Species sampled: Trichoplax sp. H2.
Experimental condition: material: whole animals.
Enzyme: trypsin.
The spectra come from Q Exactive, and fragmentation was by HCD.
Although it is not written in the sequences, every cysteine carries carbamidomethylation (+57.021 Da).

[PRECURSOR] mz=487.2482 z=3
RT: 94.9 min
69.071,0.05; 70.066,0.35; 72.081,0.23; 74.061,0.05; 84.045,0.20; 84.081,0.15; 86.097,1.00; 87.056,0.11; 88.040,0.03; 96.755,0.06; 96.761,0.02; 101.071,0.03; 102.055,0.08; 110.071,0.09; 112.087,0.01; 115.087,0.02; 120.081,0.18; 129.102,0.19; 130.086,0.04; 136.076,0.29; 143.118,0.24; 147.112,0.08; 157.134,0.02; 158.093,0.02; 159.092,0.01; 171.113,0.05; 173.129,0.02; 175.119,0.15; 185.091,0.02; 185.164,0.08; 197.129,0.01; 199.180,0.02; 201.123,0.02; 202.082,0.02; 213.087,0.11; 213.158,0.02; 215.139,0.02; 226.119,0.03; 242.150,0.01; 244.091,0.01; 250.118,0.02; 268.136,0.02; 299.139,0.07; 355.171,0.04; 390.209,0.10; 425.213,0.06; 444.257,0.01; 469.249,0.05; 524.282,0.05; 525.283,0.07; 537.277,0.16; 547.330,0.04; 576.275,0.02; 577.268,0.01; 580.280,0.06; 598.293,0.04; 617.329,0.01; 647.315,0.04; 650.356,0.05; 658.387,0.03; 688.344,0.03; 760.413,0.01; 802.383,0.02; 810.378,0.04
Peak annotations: y1 175.119 | y3 390.209 | y4 537.277 | y5 650.356 | b5 598.293 | b7 810.378 | y1-17 158.093 | b3-18 355.171 | b5-18 580.280 | a1 102.055 | int. PD-28 185.091 | int. PD 213.087 | int. PQ 226.119 | int. SRPQ 469.249 | P immonium 70.066 | E-18 immonium 84.045 | L/I immonium 86.097 | D immonium 88.040 | Q immonium 101.071 | R-17 immonium 112.087 | F immonium 120.081
Possible identities:
#1 ESRPQPDIFSQR, probability 0.90
Mods: none; Formula: C62H98N20O21; Theoretical neutral mass: 1458.7215 Da; Mass error: +0.8 ppm; Backbone bonds with an ion: 5 of 11; Protein match: Eukaryotic translation initiation factor 4 gamma 2 (TRIADDRAFT_63472, B3RJN9); Observed mass: 1458.723 Da; Order not shown by the fragments: E1-Q5, P6-D7, S10-Q11